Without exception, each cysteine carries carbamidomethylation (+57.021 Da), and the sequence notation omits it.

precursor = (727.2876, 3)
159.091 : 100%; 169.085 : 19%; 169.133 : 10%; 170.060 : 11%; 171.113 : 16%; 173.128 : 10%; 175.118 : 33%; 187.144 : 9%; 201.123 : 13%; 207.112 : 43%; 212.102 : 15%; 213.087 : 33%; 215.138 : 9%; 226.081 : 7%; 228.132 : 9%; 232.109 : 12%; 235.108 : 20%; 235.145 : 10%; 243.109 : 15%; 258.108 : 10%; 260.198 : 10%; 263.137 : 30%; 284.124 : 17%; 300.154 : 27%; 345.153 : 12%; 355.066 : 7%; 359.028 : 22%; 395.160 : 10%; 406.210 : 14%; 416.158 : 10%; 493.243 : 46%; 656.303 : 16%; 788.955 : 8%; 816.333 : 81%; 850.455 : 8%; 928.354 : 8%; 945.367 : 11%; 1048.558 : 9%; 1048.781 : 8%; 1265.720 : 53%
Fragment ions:
y3 +CVK: 406.210
y4 +S: 493.243
y5 +Y: 656.303
y6 +C: 816.333
y7 +E: 945.367
b2 +AY: 235.108
y7-NH3: 928.354
a2: 207.112
int(PD): 213.087
int(NQ): 243.109
int(QE): 258.108
int(PDA): 284.124
imm W: 159.091
Best match: AYNQEPDACWECYSCVK (0.90)
Modifications: only the fixed ones | Elemental formula: C92H130N24O32S3 | Intensity explained: 51% | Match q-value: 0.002 | Precursor neutral mass: 2178.841 Da | Stretches of unproven order: A1-Y2, N3-W10, C15-K17

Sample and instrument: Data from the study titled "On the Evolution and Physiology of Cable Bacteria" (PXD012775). The specimen is from Candidatus Electronema. The peptides come from proteins digested with trypsin. For these measurements the instrument was Q Exactive. Fragments with a clear isotope pattern were recalculated as singly charged ions.